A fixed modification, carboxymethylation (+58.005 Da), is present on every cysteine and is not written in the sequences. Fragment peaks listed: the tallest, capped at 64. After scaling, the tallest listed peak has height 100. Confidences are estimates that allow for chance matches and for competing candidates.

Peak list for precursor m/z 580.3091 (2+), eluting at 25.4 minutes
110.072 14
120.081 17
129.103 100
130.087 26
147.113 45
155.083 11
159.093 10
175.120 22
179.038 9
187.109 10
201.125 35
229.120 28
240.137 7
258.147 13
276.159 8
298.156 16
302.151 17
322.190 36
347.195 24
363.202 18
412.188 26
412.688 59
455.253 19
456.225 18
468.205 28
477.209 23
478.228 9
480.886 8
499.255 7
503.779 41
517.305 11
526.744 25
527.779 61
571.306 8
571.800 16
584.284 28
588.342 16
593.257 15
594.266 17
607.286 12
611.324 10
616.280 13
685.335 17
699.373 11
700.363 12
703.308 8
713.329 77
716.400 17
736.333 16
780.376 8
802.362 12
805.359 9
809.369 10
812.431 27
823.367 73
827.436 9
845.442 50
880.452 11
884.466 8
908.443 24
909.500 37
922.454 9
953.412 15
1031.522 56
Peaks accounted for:
147.113,y1
276.159,y2
347.195,y3
517.305,y5
588.342,y6
716.400,y7
845.442,y8
1031.522,y9
884.466,b8
129.103,y1-H2O
130.087,y1-NH3
258.147,y2-H2O
699.373,y7-NH3
827.436,y8-H2O
298.156,b2-NH3
571.306,p-H2O++
571.800,p-NH3++
159.093,immonium W
Best candidate: KWEQAGIAEK - confident
PTMs: none; Molecular formula: C52H82N14O16; Theoretical neutral mass: 1158.6033 Da; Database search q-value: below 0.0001

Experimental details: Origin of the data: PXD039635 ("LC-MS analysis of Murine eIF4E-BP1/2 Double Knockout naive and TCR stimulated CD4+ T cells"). The biological material was derived from Mus musculus. Sample conditions: material: CD4+ T cells. Enzyme: trypsin. Run on Orbitrap Fusion.